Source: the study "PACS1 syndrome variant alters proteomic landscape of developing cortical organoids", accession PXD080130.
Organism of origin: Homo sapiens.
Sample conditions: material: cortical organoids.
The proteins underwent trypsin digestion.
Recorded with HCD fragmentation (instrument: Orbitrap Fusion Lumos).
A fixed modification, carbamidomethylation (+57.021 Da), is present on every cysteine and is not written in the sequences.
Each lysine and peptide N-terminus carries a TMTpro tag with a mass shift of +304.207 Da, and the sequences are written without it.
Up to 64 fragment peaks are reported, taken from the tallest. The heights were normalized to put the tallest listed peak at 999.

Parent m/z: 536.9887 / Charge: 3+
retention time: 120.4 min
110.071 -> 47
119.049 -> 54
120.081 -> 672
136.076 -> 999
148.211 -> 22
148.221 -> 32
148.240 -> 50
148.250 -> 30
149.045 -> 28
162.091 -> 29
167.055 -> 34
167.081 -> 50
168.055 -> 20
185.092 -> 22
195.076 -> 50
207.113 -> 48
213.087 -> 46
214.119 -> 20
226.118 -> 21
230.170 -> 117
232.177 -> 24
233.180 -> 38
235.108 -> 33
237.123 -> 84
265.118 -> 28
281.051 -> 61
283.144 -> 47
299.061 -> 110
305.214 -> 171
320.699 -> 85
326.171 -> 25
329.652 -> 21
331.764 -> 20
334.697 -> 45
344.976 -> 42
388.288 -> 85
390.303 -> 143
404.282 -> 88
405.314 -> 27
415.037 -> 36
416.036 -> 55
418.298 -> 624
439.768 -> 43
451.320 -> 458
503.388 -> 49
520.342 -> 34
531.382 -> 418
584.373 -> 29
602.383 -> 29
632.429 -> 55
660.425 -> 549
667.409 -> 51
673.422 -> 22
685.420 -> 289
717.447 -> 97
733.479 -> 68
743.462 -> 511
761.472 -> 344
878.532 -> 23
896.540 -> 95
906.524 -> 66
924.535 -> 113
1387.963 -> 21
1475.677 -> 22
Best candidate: LIETYFSK
Reliability: almost certain
Mass error: +1.4 ppm
Matched intensity: 78%
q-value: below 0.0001
Protein: Myelin proteolipid protein (PLP1, P60201)
Residues: 46-53
Stretches of unproven order: F6-S7
Marked peaks:
| m/z | ion |
|---|---|
| 120.081 | F immonium |
| 136.076 | Y immonium |
| 207.113 | int(FS-CO) |
| 235.108 | int(FS) |
| 237.123 | int(TY-CO) |
| 265.118 | int(TY) |
| 305.214 | tag ion |
| 334.697 | y3-NH3++ |
| 390.303 | a1+ |
| 418.298 | b1+ |
| 451.320 | y1+ |
| 503.388 | a2+ |
| 520.342 | y2-H2O+ |
| 531.382 | b2+ |
| 632.429 | a3+ |
| 660.425 | b3+ |
| 667.409 | y3-H2O+ |
| 685.420 | y3+ |
| 733.479 | a4+ |
| 743.462 | b4-H2O+ |
| 761.472 | b4+ |
| 896.540 | a5+ |
| 906.524 | b5-H2O+ |
| 924.535 | b5+ |